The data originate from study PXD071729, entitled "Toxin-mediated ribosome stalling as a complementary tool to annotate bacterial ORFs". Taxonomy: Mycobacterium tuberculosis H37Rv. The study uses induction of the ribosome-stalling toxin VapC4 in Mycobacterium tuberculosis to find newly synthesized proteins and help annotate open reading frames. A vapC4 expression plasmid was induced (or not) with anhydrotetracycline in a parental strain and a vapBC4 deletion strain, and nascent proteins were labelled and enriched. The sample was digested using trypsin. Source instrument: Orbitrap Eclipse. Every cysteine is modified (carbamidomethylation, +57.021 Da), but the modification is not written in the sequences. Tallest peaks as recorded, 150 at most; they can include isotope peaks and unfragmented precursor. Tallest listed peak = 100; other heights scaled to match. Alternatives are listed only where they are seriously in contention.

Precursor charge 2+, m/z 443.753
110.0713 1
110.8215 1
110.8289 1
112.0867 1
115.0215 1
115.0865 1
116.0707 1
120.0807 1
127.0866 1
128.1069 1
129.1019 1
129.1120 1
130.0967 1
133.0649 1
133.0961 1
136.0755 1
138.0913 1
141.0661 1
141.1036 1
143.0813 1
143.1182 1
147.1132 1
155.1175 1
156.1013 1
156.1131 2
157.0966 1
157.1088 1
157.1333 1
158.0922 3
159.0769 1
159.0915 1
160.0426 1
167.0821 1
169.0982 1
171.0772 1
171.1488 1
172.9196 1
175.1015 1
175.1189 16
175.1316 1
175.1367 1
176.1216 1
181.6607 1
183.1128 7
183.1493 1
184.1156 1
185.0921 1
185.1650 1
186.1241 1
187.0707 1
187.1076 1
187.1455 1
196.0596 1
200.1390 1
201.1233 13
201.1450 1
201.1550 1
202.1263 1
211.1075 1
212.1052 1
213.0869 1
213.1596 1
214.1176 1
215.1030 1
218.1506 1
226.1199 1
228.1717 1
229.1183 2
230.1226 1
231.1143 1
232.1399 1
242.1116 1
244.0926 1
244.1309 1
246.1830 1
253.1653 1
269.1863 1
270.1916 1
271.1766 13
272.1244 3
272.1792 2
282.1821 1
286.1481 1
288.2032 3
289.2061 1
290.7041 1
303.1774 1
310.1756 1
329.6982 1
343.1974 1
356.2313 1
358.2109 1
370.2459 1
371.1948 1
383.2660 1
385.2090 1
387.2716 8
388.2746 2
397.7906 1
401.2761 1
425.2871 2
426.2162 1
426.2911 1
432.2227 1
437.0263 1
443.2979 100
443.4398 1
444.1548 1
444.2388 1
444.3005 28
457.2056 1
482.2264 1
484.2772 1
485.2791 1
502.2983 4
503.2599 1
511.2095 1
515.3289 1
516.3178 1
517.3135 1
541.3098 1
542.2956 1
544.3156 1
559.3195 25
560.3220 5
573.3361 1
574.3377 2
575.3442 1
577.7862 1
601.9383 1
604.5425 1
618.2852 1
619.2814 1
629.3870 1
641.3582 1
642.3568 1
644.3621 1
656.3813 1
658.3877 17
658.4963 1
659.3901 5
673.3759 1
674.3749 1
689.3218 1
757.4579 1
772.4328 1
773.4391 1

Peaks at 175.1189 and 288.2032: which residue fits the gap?
Taking the difference yields 113.0843, in agreement with leucine or isoleucine (L/I), residue mass 113.0841.

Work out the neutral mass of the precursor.
885.491 Da, calculated as (m/z − 1.00728) × 2.

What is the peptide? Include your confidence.
- EVVGDVLR, probability 99%

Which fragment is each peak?
y1 = 175.1189; y2 = 288.2032; y3 = 387.2716; y4 = 502.2983; y5 = 559.3195; y6 = 658.3877; y6^2 = 329.6982; y7 = 757.4579; b2 = 229.1183; b4 = 385.2090; y1-H2O = 157.1088; y1-NH3 = 158.0922; y2-H2O = 270.1916; y2-NH3 = 271.1766; y3-NH3 = 370.2459; y5-H2O = 541.3098; y5-NH3 = 542.2956; y6-NH3 = 641.3582; b2-H2O = 211.1075; b3-H2O = 310.1756; b5-H2O = 482.2264; a2 = 201.1233; internal VG-CO = 129.1019; internal VG = 157.0966; internal VL-CO = 185.1650; internal DV-CO = 187.1076; internal VL = 213.1596; internal DV = 215.1030; internal VGD = 272.1244; internal VVGD = 371.1948; imm. R-NH3 = 112.0867; imm. R = 129.1120; y1 M+1 = 176.1216; a2 M+1 = 202.1263; b2 M+1 = 230.1226; y2-NH3 M+1 = 272.1792; y2 M+1 = 289.2061; y3 M+1 = 388.2746; y5 M+1 = 560.3220; y6-NH3 M+1 = 642.3568; y6 M+1 = 659.3901
Probably mixed in: NVQDAIADAEQR, 3+, precursor 443.88. Ions: b2 = 214.1176; y2 = 303.1774; y3 = 432.2227; b4 = 457.2056; y4 = 503.2599; y5 = 618.2852; y6 = 689.3218